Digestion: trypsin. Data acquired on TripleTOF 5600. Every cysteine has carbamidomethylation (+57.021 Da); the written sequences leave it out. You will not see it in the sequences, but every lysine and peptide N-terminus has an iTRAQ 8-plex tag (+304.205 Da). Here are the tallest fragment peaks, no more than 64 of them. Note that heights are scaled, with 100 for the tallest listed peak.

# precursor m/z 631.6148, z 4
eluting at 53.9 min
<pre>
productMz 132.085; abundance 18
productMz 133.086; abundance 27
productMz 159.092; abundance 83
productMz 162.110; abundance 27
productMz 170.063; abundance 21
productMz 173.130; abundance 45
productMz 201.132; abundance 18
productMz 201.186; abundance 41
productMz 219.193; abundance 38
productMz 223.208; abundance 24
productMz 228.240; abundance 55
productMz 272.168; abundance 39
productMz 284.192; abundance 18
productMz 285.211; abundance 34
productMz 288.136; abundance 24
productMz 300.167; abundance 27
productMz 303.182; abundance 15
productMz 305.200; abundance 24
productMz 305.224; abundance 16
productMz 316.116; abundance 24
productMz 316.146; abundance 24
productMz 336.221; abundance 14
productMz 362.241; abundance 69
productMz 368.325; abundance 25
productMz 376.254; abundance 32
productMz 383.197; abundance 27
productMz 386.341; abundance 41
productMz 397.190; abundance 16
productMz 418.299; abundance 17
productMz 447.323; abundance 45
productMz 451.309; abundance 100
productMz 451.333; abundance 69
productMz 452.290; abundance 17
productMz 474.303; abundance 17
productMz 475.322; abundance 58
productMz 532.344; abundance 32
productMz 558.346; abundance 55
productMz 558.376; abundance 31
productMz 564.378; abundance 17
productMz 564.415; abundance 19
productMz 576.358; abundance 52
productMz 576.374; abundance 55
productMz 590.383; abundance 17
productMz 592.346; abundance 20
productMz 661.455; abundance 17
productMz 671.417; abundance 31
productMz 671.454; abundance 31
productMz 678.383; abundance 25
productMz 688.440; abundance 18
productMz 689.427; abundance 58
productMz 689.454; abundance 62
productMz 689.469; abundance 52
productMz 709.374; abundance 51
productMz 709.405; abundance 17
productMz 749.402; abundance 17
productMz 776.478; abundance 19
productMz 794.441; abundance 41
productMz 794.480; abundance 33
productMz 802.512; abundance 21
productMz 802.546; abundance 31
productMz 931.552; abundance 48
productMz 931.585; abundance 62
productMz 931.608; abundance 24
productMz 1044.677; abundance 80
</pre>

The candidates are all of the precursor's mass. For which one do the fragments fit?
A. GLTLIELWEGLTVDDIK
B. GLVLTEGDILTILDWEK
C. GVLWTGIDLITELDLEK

GLTLIELWEGLTVDDIK, listed as A. Matches among the b and y ions: 7 for A, 2 for B and 1 for C.

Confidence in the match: 99%
Matched peaks: 159.092 (immonium W) | 362.241 (b1) | 447.323 (a2) | 475.322 (b2) | 564.415 (y2) | 576.374 (b3) | 671.454 (b4-18) | 689.454 (b4) | 794.480 (y4) | 802.546 (b5) | 931.585 (b6) | 1044.677 (b7)